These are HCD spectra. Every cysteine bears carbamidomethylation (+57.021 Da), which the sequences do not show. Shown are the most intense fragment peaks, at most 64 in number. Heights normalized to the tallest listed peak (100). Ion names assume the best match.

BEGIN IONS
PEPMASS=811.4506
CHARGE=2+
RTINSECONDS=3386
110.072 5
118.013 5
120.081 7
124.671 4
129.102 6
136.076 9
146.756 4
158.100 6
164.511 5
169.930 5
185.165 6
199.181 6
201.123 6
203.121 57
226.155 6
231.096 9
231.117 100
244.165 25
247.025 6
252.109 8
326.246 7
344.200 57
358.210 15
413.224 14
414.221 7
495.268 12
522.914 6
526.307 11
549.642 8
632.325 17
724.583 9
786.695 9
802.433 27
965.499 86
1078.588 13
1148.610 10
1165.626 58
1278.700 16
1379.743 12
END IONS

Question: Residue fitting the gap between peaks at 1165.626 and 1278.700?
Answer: A residue mass of 113.084, that of leucine or isoleucine (L/I), matches the observed gap of 113.074.

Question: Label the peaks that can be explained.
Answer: 244.165 [y_2] | 358.210 [y_3] | 495.268 [y_4] | 632.325 [y_5] | 802.433 [y_7] | 965.499 [y_8] | 1078.588 [y_9] | 1165.626 [y_10] | 1278.700 [y_11] | 231.117 [b_2] | 344.200 [b_3] | 129.102 [y_1-H2O] | 226.155 [y_2-H2O] | 526.307 [b_5-H2O] | 203.121 [a_2] | 201.123 [int LS] | 252.109 [int HN] | 326.246 [int VLL] | 110.072 [immonium H] | 136.076 [immonium Y]

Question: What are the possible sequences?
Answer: MVLLSIYGLHHNPK
Probability: 0.99

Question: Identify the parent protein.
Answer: Cytochrome P450 4A11 (CYP4A11, Q02928), residues 410 to 423 (not unique: other genes encoding it, 1).

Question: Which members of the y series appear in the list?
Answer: y2, y3, y4, y5, y7, y8, y9, y10 and y11.

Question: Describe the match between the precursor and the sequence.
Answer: Calc. m/z 811.4478, error +3.5 ppm.